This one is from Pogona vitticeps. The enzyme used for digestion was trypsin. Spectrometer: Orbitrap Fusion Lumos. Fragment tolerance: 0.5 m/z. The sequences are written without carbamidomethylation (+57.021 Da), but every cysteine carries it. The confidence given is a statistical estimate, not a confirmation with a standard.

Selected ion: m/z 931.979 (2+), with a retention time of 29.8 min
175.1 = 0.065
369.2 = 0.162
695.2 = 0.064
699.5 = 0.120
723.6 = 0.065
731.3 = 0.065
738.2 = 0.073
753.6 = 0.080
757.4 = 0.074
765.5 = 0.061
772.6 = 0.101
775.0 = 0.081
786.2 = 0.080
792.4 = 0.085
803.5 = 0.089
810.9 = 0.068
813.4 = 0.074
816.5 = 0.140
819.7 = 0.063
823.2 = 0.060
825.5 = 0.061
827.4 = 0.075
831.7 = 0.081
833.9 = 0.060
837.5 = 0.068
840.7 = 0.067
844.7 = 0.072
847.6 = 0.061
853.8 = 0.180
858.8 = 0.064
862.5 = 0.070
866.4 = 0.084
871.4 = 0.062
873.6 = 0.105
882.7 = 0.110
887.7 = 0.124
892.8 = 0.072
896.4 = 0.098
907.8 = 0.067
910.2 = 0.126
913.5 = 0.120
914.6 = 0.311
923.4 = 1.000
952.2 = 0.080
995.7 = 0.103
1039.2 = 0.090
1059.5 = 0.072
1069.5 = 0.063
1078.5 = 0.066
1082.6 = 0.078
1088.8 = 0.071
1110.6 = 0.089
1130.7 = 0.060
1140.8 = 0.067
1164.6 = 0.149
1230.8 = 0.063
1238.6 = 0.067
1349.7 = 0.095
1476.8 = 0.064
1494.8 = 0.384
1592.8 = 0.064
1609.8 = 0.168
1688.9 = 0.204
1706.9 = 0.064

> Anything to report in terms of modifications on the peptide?
No, nothing to report.

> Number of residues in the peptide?
16 residues.

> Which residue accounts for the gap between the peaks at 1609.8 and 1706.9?
With a residue mass of 97.1, proline (P) matches the gap of 97.1.

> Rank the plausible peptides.
RPDQQQPQGEGKPIER - 0.99

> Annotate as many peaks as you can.
175.1 = y1; 699.5 = y6; 1110.6 = y10; 1238.6 = y11; 1494.8 = y13; 1609.8 = y14; 1706.9 = y15; 853.8 = y15 2+; 369.2 = b3; 753.6 = b6; 1164.6 = b10; 1349.7 = b12; 1688.9 = b15; 1476.8 = y13-H2O; 1592.8 = y14-NH3; 923.4 = prec-H2O 2+